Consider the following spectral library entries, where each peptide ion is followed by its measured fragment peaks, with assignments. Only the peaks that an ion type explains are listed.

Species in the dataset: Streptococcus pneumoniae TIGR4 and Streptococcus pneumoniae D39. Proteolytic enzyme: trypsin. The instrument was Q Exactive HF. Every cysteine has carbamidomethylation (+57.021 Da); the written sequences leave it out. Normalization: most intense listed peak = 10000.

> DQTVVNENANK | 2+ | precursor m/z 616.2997
129.103 5459 "y1-H2O"
201.125 1316 "internal TV"
226.083 2128 "b2-H2O"
227.067 4602 "b2-NH3"
244.091 9697 "b2"
261.160 2405 "y2"
327.130 10000 "b3-H2O"
332.193 2179 "y3"
345.147 3101 "b3"
426.202 2998 "b4-H2O"
575.288 1685 "y5"
689.326 3738 "y6"
788.390 7578 "y7"
988.502 1670 "y9"
Conf.: near certain

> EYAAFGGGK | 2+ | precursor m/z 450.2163
84.081 5986 "imm(K-NH3)"
102.055 1688 "a1"
115.086 1985 "internal AA-CO"
120.081 3660 "imm(F)"
129.102 7856 "y1-H2O"
130.087 2544 "y1-NH3"
136.076 6035 "imm(Y)"
143.081 1908 "internal AA"
147.113 5083 "y1"
204.135 5400 "y2"
261.156 4197 "y3"
265.119 6182 "a2"
318.178 10000 "y4"
346.140 6055 "b3-H2O"
465.245 9253 "y5"
536.286 4778 "y6"
Conf.: near certain

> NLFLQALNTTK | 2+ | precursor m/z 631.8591
101.071 357 "imm(Q)"
120.081 4675 "imm(F)"
129.102 369 "y1-H2O"
147.113 453 "y1"
200.139 10000 "a2"
228.131 3740 "b2"
230.150 260 "y2-H2O"
233.165 1465 "internal LF-CO"
242.149 469 "internal LQ"
248.160 697 "y2"
261.159 653 "internal LF"
313.186 1102 "internal LQA"
349.209 1027 "y3"
357.187 623 "b3-H2O"
358.176 580 "b3-NH3"
375.202 3572 "b3"
389.217 540 "internal FLQ"
445.244 385 "y4-H2O"
446.229 448 "y4-NH3"
460.254 612 "internal FLQA"
463.249 1787 "y4"
576.331 1185 "y5"
647.372 2140 "y6"
757.419 558 "y7-H2O"
758.405 1547 "y7-NH3"
775.429 1422 "y7"
871.489 270 "y8-NH3"
888.521 1643 "y8"
1035.585 1077 "y9"
Conf.: near certain

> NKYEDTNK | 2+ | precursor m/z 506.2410
84.081 3452 "imm(K-NH3)"
87.056 605 "a1"
129.102 10000 "y1-H2O"
136.075 725 "imm(Y)"
147.112 1542 "y1"
225.133 525 "b2-H2O"
226.118 4175 "b2-NH3"
243.145 1221 "b2"
244.129 727 "y2-NH3"
261.155 1317 "y2"
362.203 1650 "y3"
389.183 510 "b3-NH3"
406.209 762 "b3"
408.139 464 "internal YED"
440.706 428 "y7-NH3++"
449.213 641 "y7++"
477.233 1021 "y4"
606.267 1061 "y5"
769.338 1627 "y6"
Conf.: near certain

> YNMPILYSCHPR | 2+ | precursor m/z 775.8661
136.075 8091 "imm(Y)"
183.149 4814 "internal PI-CO"
211.144 3542 "internal PI"
261.082 1984 "b2-NH3"
272.170 3018 "y2"
278.111 8521 "b2"
656.296 4463 "y5"
819.364 7217 "y6"
932.428 5254 "y7"
1045.507 2438 "y8"
1142.575 10000 "y9"
Conf.: near certain